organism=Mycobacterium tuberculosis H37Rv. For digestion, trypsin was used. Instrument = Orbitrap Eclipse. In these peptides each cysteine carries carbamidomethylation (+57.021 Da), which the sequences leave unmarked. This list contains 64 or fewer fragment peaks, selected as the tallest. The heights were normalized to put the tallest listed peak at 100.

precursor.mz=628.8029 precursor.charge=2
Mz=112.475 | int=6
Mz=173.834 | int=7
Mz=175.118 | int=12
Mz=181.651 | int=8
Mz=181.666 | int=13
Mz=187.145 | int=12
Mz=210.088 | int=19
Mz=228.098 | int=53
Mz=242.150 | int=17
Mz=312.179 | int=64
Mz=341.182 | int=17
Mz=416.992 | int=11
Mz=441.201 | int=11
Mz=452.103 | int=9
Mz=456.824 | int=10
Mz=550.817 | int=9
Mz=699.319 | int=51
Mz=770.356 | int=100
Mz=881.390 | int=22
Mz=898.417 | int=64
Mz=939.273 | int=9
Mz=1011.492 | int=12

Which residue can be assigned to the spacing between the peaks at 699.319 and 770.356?
gap=71.037; residue=alanine (A); residue mass=71.037

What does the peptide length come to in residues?
Its length is 12 residues.

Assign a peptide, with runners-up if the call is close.
GSTLQAGQSDHR
Assignment confidence: 0.99

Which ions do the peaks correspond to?
175.118 = y1; 312.179 = y2; 699.319 = y6; 770.356 = y7; 898.417 = y8; 1011.492 = y9; 881.390 = y8-NH3; 441.201 = y8-NH3^2; 228.098 = b3-H2O; 341.182 = b4-H2O; 242.150 = LQ internal

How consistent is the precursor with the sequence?
Theoretical m/z 628.8025; mass error +0.6 ppm.